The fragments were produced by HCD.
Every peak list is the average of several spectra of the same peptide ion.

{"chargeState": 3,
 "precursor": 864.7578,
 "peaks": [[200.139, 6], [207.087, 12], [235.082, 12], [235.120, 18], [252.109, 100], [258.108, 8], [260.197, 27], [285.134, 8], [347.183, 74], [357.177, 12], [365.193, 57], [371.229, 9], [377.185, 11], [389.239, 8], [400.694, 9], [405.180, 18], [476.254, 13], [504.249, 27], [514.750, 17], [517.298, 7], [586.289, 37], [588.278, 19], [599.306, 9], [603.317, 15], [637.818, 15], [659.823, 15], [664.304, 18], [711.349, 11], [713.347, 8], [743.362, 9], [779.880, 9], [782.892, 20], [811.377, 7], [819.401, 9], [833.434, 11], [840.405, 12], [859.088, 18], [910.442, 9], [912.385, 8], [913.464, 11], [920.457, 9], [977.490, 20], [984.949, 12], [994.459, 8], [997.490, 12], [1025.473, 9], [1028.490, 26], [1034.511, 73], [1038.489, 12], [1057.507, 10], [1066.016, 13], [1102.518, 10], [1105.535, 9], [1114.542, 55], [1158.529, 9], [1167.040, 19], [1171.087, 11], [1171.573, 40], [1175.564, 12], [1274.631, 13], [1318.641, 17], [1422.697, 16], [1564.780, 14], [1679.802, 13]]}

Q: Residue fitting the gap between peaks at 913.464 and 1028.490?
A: The residue matching the gap of 115.026 is asparagine (N) with deamidation, residue mass 115.027.

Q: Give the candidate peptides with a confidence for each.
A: HNLPHNSLN(deam)FVFHGGSGSTAQEIK
Probability: 99%

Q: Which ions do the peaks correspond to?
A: 235.082 b2-NH3, 235.120 PH internal, 252.109 b2, 258.108 QE internal, 260.197 y2, 285.134 FH internal, 347.183 b3-H2O, 357.177 b6++, 365.193 b3, 371.229 y3-H2O, 389.239 y3, 400.694 b7++, 514.750 b9++, 517.298 y4, 586.289 y12++, 588.278 b10++, 599.306 b5, 637.818 b11++, 659.823 y13++, 664.304 PHNSLN(deam) internal, 711.349 b12++, 713.347 b6, 743.362 y21+++, 779.880 b13++, 782.892 y15++, 833.434 y8, 840.405 y16++, 859.088 precursor-NH3+++, 913.464 b8, 977.490 y10, 994.459 b19-NH3++, 997.490 y19++, 1028.490 b9, 1034.511 y11, 1038.489 b20++, 1057.507 y20-NH3++, 1066.016 y20++, 1102.518 b21++, 1105.535 y21-H2O++, 1114.542 y21++, 1158.529 b10-NH3, 1167.040 b22++, 1171.087 y22++, 1171.573 y12, 1175.564 b10, 1274.631 b11, 1318.641 y13, 1564.780 y15, 1679.802 y16